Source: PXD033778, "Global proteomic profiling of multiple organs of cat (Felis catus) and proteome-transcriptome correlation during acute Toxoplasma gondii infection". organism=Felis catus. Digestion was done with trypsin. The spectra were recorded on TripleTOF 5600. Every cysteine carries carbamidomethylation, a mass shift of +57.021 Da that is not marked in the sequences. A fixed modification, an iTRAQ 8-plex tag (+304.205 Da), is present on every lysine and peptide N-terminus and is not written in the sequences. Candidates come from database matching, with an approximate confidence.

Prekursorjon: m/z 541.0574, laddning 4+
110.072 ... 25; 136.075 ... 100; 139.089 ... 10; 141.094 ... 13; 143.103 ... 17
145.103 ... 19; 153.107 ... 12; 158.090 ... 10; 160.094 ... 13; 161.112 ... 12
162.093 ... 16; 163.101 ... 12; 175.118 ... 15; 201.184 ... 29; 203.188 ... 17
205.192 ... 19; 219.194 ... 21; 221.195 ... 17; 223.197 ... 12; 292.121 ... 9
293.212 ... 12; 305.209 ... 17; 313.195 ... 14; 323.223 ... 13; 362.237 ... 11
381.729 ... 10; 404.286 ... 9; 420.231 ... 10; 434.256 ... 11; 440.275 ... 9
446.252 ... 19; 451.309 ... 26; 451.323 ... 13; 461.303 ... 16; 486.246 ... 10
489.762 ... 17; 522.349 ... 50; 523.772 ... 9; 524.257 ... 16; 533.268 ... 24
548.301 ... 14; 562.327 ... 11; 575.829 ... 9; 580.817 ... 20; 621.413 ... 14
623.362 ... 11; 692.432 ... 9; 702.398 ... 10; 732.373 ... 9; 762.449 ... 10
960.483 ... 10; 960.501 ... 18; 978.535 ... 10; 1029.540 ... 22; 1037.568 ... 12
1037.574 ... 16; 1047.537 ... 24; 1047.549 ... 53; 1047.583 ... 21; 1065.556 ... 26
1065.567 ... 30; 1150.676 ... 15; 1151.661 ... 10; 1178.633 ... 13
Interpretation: RGSNATSSLYQAVAK
ID confidence: 99%
Alternatives: nothing close
Molecular formula: C79[13C]14H157N27[15N]2O29
Protein: Ubiquinol-cytochrome c reductase core protein 2 (UQCRC2, A0ABI7YQ76)
Protein's organism: Felis catus
Assignments: y1 451.32 | y2 522.35 | y3 621.41 | b1 461.30 | b6++ 446.25 | b7 978.54 | b7++ 489.76 | b8 1065.56 | b9 1178.63 | b7-H2O 960.50 | b8-H2O 1047.55 | b9-H2O++ 580.82 | imm. Y 136.08 | intact tag 305.21